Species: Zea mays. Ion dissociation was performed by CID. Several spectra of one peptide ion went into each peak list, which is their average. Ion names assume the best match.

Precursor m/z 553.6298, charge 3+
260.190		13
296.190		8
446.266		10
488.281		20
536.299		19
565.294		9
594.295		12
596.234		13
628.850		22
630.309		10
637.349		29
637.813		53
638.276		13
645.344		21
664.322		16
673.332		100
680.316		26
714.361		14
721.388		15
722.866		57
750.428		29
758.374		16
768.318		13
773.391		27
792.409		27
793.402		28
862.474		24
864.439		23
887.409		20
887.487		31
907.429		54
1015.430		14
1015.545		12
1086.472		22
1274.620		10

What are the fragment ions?
y2 +LK at 260.190 | y4 +FE at 536.299 | y5 +T at 637.349 | y6 +L at 750.428 | y7 +H at 887.487 | y8 +Q at 1015.545 | y10^2+ +GD at 594.295 | y11 +S at 1274.620 | y11^2+ at 637.813 | y12^2+ +A at 673.332 | y13^2+ +V at 722.866 | y14^2+ +T at 773.391 | y12-H2O^2+ at 664.322 | y13-NH3^2+ at 714.361 | b3-H2O at 296.190

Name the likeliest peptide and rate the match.
LTVASGDQHLTFELK
Certainty: 0.99

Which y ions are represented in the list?
y2, y4, y5, y6, y7, y8, y10, y11, y12, y13 and y14.

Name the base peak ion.
m/z 673.332 represents y12^2+, namely the last 12 residues (ASGDQHLTFELK), charge 2+.

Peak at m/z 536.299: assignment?
m/z 536.299: y4, the last 4 residues (FELK), charge 1+.